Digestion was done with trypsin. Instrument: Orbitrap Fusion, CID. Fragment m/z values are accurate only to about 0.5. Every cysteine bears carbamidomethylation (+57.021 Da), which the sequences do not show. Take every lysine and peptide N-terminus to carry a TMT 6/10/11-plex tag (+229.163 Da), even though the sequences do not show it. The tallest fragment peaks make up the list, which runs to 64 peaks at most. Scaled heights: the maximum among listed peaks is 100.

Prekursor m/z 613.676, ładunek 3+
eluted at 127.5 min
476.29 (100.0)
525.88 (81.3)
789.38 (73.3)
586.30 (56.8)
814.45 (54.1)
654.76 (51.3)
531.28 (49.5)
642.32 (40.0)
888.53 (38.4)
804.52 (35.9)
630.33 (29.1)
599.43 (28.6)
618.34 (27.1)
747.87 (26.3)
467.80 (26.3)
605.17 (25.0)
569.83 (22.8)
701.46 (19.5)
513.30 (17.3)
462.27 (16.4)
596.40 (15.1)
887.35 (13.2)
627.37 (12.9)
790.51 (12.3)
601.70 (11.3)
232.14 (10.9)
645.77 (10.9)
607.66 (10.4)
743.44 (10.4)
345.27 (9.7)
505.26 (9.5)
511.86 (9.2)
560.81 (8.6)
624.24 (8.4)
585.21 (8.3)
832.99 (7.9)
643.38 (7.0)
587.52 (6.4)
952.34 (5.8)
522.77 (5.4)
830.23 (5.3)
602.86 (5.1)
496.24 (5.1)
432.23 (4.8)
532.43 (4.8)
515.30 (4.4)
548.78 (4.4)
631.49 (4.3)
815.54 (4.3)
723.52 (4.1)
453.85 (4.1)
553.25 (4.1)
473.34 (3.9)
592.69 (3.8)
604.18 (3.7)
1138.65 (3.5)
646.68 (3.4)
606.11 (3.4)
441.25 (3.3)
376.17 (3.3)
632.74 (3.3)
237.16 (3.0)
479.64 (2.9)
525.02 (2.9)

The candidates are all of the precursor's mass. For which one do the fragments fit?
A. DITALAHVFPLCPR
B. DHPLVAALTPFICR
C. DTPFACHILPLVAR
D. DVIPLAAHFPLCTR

Best fit: A
b and y ions matched to peaks: 16 for A, 6 for B, 4 for C and 7 for D.

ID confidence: 0.99
Peak assignments:
ion	m/z
b7^2	476.29
b8^2	525.88
y6	789.38
b6	814.45
a3	531.28
y5	642.32
y7	888.53
b4	630.33
b9^2	599.43
y13^2	747.87
y10^2	605.17
y8^2	513.30
y6 13C	790.51
precursor-18^3	607.66
b5	743.44
b1	345.27
y5-18	624.24
b13^2	832.99
y5 13C	643.38
y3	432.23
y9^2	548.78
b4 13C	631.49
b6 13C	815.54